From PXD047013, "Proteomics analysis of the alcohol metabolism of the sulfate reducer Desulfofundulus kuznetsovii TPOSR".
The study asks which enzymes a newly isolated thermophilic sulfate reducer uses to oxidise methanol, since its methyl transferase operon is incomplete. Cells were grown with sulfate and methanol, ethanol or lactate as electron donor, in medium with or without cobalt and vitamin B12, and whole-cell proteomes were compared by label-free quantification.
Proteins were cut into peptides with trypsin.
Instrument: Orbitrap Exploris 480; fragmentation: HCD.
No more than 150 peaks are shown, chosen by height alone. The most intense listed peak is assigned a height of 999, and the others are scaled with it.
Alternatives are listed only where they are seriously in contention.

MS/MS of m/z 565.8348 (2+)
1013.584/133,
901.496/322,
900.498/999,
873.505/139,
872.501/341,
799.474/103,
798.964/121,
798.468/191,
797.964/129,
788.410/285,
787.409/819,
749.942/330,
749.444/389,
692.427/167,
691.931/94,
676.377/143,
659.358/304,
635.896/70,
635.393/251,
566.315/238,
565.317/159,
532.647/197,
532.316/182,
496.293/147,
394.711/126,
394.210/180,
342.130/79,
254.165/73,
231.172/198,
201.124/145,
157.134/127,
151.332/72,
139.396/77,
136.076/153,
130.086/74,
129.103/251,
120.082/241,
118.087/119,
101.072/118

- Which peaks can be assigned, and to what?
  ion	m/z
b7	900.498
b6	787.409
a7	872.501
b7 isotope	901.496
b5	659.358
b6 isotope	788.410
y5	635.393
y2	231.172
b6++	394.210
Y immonium	136.076
b4	496.293
a7 isotope	873.505
b8	1013.584
b6++ isotope	394.711
y1	118.087
Q immonium	101.072
b2	254.165

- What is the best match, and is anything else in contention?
  RPELYQLLV [99%]

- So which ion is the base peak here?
  m/z 900.498 is identified as b7, representing the first 7 residues (RPELYQL), charge 1+.

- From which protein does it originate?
  Predicted amidohydrolase (SAMN02745219_02500, A0A1M6J4A2, Desulfofundulus thermosubterraneus), residues 266 to 274.

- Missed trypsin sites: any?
  The peptide contains none.